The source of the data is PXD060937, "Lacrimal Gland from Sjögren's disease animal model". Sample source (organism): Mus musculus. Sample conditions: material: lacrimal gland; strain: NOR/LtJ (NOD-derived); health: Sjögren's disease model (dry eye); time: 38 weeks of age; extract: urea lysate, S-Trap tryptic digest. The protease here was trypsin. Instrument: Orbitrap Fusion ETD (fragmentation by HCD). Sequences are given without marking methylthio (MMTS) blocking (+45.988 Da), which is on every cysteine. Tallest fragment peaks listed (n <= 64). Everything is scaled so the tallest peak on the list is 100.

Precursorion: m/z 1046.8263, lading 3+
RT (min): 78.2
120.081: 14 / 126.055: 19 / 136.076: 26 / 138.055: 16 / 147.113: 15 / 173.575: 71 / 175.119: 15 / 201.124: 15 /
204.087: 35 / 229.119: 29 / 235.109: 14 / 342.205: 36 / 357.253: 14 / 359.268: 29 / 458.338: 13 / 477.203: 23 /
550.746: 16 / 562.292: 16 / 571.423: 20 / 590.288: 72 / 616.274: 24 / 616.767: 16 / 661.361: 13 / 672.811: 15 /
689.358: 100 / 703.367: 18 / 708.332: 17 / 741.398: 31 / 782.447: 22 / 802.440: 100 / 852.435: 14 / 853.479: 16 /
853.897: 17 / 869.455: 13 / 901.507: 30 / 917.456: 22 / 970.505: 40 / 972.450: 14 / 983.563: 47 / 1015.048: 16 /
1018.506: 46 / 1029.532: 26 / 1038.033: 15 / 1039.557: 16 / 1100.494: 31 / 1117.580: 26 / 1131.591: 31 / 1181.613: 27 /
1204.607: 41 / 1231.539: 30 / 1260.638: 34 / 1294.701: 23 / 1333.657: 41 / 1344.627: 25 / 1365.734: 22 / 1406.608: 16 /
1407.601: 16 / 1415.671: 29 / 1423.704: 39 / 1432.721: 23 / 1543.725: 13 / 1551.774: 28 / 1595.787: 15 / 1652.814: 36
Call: AYAANSHQEQMLAQYVESFTQGSIEAHK
Estimated probability: 0.99
Other contenders: nothing close
Modified residues: none
Monoisotopic mass: 3137.4513 Da
Error: +1.8 ppm
Share of listed intensity explained: 30%
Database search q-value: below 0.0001
Stretches of unproven order: A1-Y2, A3-Q10, G22-H27
Peak labels: 1333.657 (y12) | 1204.607 (y11) | 970.505 (y9) | 741.398 (y7) | 1100.494 (b10) | 1231.539 (b11) | 1415.671 (y13-NH3) | 136.076 (immonium Y) | 1117.580 (y10) | 1344.627 (b12) | 616.274 (b11²⁺) | 1432.721 (y13) | 853.897 (b15²⁺) | 708.332 (b13²⁺) | 550.746 (b10²⁺) | 672.811 (b12²⁺) | 147.113 (y1) | 1595.787 (y14) | 120.081 (immonium F) | 235.109 (b2) | 852.435 (y8-NH3) | 1543.725 (b14) | 869.455 (y8)